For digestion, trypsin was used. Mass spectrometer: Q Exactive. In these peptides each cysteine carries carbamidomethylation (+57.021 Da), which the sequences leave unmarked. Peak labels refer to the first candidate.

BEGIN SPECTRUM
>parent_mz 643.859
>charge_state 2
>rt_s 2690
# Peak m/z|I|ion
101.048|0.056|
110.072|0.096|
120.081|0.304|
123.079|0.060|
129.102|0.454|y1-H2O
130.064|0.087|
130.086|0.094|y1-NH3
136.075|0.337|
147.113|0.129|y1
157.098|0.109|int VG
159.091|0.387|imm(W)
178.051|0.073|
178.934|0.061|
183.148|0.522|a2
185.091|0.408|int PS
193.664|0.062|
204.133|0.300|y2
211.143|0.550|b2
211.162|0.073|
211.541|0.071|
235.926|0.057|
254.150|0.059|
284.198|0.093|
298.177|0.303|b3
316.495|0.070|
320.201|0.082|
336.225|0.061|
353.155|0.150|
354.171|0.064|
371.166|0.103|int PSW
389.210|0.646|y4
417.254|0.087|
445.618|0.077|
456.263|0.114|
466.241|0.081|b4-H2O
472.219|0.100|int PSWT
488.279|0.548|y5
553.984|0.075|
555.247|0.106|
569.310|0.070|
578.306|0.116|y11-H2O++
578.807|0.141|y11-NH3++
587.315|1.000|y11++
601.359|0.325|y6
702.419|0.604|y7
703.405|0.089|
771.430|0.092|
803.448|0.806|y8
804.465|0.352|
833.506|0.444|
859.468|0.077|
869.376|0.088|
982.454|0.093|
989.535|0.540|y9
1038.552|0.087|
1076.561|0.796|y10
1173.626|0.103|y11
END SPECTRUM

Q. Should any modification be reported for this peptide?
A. None to report.

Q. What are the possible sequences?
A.
* LPSWTTIVGQGK [confident, 99%]

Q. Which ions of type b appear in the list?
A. b2 and b3.